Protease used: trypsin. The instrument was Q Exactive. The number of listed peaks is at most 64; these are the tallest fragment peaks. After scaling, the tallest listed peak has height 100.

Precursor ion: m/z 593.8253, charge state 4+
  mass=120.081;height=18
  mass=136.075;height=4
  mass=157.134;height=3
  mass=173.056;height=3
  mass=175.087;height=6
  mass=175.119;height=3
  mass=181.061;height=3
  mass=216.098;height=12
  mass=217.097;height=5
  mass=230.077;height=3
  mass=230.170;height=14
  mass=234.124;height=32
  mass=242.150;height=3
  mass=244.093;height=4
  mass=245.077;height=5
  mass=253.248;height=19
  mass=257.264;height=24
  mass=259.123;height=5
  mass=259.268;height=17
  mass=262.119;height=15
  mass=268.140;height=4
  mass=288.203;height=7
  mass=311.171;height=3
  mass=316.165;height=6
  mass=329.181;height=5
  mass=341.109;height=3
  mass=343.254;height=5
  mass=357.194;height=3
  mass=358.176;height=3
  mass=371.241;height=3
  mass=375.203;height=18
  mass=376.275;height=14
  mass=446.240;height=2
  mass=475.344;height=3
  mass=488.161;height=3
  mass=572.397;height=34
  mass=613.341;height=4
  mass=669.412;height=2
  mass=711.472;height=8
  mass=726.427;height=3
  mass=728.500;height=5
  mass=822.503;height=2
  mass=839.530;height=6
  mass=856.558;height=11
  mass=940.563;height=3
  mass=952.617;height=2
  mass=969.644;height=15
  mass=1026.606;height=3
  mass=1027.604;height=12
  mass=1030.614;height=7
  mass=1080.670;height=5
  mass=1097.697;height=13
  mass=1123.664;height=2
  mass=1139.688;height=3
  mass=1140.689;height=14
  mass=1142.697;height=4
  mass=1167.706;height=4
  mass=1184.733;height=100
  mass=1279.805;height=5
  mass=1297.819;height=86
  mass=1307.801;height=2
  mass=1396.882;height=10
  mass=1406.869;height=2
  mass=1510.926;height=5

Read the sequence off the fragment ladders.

The precursor ion (m/z 593.8253, charge 4+) has a neutral mass of 2371.272 Da.

Take water plus a proton (19.018) as the start and read the y series from the C-terminus:
y1 376.275: +357.257 = K(+229.16)
y2 475.344: +99.069 = V
y3 572.397: +97.053 = P
y4 728.500: +156.103 = R
y5 856.558: +128.058 = Q
y6 969.644: +113.086 = L/I
y7 1097.697: +128.053 = Q
y8 1184.733: +87.036 = S
y9 1297.819: +113.086 = L/I
y10 1396.882: +99.063 = V
y11 1510.926: +114.044 = N
From the last y ion to the whole peptide (MH+): 861.35 = unidentified residues

Starting from a proton (1.007), the b series reads from the N-terminus:
b2 262.119: +261.112 = a gap that fits F + N (order open)
b3 375.203: +113.084 = L/I
b4 446.240: +71.037 = A

Across the two ladders, b 446.240 to the complement of y 1510.926: 416.12 = unidentified residues

Partial sequence: [261.112 Da]LA[416.12 Da]NVLSQLQRPVK[+229.1629]. Any L could be I.

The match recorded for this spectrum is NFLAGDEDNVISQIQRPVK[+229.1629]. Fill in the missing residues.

261.112 = NF (calculated 261.111)
416.12 = GDED (calculated 416.118)
Peptide mass: 2371.270 Da (calculated).

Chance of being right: 99%
Assignments:
  120.081 imm. F
  173.056 internal GD
  216.098 internal SQ
  230.077 internal DN
  230.170 intact tag
  234.124 a2
  242.150 internal QI
  244.093 internal AGD
  245.077 internal DE
  262.119 b2
  311.171 internal ISQ-18
  329.181 internal ISQ
  357.194 b3-18
  358.176 b3-17
  375.203 b3
  376.275 y1
  446.240 b4
  475.344 y2
  572.397 y3
  711.472 y4-17
  728.500 y4
  839.530 y5-17
  856.558 y5
  952.617 y6-17
  969.644 y6
  1080.670 y7-17
  1097.697 y7
  1167.706 y8-17
  1184.733 y8
  1279.805 y9-18
  1297.819 y9
  1396.882 y10
  1510.926 y11